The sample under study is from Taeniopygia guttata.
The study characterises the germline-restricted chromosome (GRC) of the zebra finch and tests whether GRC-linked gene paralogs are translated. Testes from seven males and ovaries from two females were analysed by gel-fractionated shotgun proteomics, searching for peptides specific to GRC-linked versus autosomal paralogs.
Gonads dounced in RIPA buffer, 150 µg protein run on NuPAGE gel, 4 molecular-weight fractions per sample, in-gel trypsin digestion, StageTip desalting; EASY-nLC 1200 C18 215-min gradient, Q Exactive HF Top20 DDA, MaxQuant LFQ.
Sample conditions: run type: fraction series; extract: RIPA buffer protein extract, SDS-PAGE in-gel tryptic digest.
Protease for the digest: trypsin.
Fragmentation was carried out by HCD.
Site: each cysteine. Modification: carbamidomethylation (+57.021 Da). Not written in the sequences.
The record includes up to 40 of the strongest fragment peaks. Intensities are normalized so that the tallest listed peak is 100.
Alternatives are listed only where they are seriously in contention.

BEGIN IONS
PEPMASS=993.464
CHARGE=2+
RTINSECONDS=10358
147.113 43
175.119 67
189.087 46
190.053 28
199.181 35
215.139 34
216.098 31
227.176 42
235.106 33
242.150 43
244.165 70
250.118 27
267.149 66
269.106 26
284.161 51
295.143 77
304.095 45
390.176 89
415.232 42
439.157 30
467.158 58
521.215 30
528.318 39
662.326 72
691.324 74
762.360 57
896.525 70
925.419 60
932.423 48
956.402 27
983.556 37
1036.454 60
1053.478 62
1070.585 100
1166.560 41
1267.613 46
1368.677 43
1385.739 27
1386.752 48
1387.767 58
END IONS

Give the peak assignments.
390.176 -> y3; 521.215 -> y4; 691.324 -> y6; 762.360 -> y7; 925.419 -> y8; 1053.478 -> y9; 1166.560 -> y10; 1267.613 -> y11; 1368.677 -> y12; 189.087 -> b2; 235.106 -> y2-H2O; 1036.454 -> y9-NH3; 284.161 -> b3-H2O; 242.150 -> internal AGL

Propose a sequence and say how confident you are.
STIDNSTTIQYAGLMHSF
Estimated confidence: 99%
Alternatives: none